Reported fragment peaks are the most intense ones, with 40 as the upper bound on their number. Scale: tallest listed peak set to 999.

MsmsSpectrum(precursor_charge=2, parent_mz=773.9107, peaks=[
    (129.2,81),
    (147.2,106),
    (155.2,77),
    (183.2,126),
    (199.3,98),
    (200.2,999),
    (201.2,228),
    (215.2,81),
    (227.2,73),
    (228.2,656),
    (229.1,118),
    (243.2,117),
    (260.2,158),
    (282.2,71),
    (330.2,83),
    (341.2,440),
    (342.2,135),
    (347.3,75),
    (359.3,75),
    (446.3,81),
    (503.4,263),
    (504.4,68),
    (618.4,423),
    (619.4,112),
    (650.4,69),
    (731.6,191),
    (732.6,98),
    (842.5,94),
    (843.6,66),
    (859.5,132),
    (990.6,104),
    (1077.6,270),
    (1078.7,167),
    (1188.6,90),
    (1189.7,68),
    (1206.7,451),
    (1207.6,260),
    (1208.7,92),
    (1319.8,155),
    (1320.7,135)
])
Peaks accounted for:
ion	m/z
y1-H2O	129.2
y1	147.2
a2	200.2
b2	228.2
y2-NH3	243.2
y2	260.2
b3-H2O	341.2
b3	359.3
y10	1188.6
y10 isotope	1189.7
y11	1319.8
y11 isotope	1320.7
Ranked matches:
* KVMELESENLNLK	favoured
* LNLELESTRNMVK	outside chance
More than one peptide fits the precursor and some of the fragments.

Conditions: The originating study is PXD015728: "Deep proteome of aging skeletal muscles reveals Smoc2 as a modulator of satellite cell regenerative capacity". Taxon: Homo sapiens. Cleavage enzyme: trypsin. The instrument used was Orbitrap Fusion Lumos. Fragment masses are of low resolution, good to about 0.5 m/z.